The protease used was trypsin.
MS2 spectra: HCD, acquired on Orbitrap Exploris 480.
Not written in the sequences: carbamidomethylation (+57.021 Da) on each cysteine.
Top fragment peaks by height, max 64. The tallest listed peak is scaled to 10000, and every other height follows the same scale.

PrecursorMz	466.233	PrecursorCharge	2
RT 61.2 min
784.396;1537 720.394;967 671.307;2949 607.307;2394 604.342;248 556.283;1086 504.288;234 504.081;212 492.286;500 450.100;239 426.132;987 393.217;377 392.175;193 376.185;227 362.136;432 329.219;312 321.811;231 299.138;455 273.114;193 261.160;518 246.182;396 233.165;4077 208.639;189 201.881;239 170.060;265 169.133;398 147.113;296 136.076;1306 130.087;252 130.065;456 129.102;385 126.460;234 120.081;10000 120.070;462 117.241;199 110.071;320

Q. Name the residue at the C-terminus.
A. Lysine, symbol K.

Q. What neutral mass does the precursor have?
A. 930.451 Da, the result of (m/z minus 1.00728) times 2.

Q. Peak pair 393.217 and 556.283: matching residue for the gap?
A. Spacing 163.066 -> tyrosine (Y), residue mass 163.063.

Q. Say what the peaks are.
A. 120.081 imm(F); 129.102 y1-H2O; 130.087 y1-NH3; 136.076 imm(Y); 147.113 y1; 233.165 a2; 246.182 y2; 261.160 b2; 329.219 y3-CH4SO; 376.185 b3; 393.217 y3; 426.132 internal-DYM(ox); 492.286 y4-CH4SO; 556.283 y4; 607.307 y5-CH4SO; 671.307 y5; 720.394 y6-CH4SO; 784.396 y6

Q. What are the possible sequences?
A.
  FLDYM(ox)VK 0.99

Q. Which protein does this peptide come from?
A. Glycine--tRNA ligase (RvY_09572-1, A0A1D1VBZ8, Ramazzottius varieornatus), residues 203 to 209 (other genes whose proteins hold it: 1).